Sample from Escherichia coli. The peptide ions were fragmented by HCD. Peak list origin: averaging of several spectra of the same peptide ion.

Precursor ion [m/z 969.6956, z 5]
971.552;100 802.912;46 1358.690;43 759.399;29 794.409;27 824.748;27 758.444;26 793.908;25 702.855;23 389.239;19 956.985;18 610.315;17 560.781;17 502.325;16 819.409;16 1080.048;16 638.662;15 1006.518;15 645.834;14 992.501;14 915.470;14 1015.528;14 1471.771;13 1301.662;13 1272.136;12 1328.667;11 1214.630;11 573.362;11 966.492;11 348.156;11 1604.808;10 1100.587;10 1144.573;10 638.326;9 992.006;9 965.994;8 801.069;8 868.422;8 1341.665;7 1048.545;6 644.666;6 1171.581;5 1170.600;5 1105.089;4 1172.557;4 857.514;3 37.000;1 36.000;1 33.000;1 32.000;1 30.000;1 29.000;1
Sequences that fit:
* LQEHFTVHQVANLSPQTVEQNAAIFAEAEGLLGSNENVNAALLEK - very strong, 99%
Chemical formula: C212H335N59O71
Monoisotopic mass: 4843.4417 Da
Cleavages seen: 26 of 44
From protein: Glyoxylate/hydroxypyruvate reductase B (ghrB, P37666)
Order not fixed by the main ion series: L1-H8, P15-Q16, Q20-N21, F25-L31, N39-A40, L43-K45
Peak assignments:
971.552;100[y9] 802.912;46[b14(2+)] 1358.690;43[y13] 759.399;29[b13(2+)] 794.409;27[b14-18(2+)+i] 824.748;27[b22(3+)] 758.444;26[y7] 793.908;25[b14-18(2+)] 702.855;23[b12(2+)] 389.239;19[y3] 956.985;18[b17-18(2+)] 610.315;17[b10(2+)] 560.781;17[b9(2+)] 502.325;16[y4] 819.409;16[unassigned] 1080.048;16[b19(2+)] 638.662;15[unassigned] 1006.518;15[b18-18(2+)] 645.834;14[b11(2+)] 992.501;14[b8] 915.470;14[b16(2+)] 1015.528;14[b18(2+)] 1471.771;13[y14] 1301.662;13[y12] 1272.136;12[b23(2+)] 1328.667;11[b24(2+)] 1214.630;11[y11] 573.362;11[y5] 966.492;11[b17(2+)+i] 348.156;11[int FAE] 1604.808;10[b14] 1100.587;10[y10] 1144.573;10[unassigned] 638.326;9[unassigned] 992.006;9[unassigned] 965.994;8[b17(2+)] 801.069;8[b21(3+)] 868.422;8[unassigned] 1341.665;7[y13-17] 1048.545;6[unassigned] 644.666;6[unassigned] 1171.581;5[unassigned] 1170.600;5[unassigned] 1105.089;4[unassigned] 1172.557;4[unassigned] 857.514;3[y8] 37.000;1[unassigned] 36.000;1[unassigned] 33.000;1[unassigned] 32.000;1[unassigned] 30.000;1[unassigned] 29.000;1[unassigned]